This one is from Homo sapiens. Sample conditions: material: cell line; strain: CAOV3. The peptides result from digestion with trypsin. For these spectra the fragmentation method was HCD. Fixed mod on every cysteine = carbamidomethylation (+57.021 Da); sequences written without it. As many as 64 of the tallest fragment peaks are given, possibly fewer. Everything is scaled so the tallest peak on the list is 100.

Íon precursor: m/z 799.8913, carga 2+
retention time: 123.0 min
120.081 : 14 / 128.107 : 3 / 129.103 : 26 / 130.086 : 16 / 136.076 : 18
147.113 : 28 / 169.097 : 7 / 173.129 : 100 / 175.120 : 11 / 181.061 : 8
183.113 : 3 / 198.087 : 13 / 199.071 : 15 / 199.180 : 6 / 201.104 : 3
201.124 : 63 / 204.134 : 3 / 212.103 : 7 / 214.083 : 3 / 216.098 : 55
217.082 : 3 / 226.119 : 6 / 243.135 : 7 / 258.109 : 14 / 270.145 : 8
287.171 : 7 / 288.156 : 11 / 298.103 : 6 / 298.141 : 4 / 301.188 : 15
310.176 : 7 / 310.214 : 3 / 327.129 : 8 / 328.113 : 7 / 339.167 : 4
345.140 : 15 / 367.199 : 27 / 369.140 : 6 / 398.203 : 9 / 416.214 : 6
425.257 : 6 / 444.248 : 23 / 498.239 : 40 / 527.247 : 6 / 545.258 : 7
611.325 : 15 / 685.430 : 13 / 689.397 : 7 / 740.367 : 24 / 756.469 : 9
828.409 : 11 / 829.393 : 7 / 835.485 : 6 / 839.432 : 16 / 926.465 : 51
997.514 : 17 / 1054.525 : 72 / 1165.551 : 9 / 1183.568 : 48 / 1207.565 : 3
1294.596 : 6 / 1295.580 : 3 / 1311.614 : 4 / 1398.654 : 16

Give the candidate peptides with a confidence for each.
SLSQEGASVEIMGYK, secure

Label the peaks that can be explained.
a2+ 173.129
y10+ 1054.525
b2+ 201.124
int(SQ) 216.098
y8+ 926.465
y11+ 1183.568
y4+ 498.239
y1+ 147.113
y3+ 367.199
y1-H2O+ 129.103
y6+ 740.367
immonium Y 136.076
y13+ 1398.654
y1-NH3+ 130.086
y7+ 839.432
y5+ 611.325
int(SQE) 345.140
int(QE) 258.109
int(SQ-H2O) 198.087
b3+ 288.156
b4-H2O+ 398.203
y11-H2O+ 1165.551
b3-H2O+ 270.145
int(SQE-H2O) 327.129
y2+ 310.176
b5+ 545.258
int(EI) 243.135
y12-NH3+ 1294.596
b4+ 416.214
b5-H2O+ 527.247
b2-H2O+ 183.113

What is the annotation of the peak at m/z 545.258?
The ion b5+ accounts for m/z 545.258: the first 5 residues (SLSQE), charge 1+.

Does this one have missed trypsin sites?
The peptide contains none.

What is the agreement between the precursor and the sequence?
Calculated m/z 799.8902 implies an error of +1.4 ppm.